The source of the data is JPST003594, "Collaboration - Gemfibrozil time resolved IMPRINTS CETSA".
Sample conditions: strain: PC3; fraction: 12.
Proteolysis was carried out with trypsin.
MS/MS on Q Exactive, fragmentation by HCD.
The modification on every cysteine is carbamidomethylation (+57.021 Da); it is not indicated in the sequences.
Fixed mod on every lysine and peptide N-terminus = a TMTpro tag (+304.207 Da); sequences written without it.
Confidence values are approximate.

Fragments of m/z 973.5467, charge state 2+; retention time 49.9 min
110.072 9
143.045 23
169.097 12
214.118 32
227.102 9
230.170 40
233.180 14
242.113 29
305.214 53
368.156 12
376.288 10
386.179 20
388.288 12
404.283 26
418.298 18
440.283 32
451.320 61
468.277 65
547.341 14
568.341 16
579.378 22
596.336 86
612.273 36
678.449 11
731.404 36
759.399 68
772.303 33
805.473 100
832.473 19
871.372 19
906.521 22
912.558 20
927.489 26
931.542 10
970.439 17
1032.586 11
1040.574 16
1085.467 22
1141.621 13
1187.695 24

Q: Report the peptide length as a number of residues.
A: Residues: 11.

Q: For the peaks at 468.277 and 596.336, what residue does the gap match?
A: Spacing 128.059 -> glutamine (Q), residue mass 128.059.

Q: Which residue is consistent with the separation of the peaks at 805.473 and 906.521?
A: With a residue mass of 101.048, threonine (T) matches the gap of 101.048.

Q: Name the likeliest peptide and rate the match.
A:
* YQYPALTPEQK (prob. 99%)

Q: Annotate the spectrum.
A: 805.473: y4; 596.336: b2; 759.399: b3; 468.277: b1; 451.320: y1; 305.214: tag ion; 731.404: a3; 440.283: a1; 927.489: b5; 1187.695: y8; 906.521: y5; 579.378: y2; 568.341: a2; 1040.574: b6; 1141.621: b7; 169.097: PA internal; 227.102: PE internal

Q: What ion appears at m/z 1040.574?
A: Ion: b6. m/z: 1040.574. Corresponds to the first 6 residues (YQYPAL), charge 1+.

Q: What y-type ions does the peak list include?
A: y1, y2, y4, y5 and y8.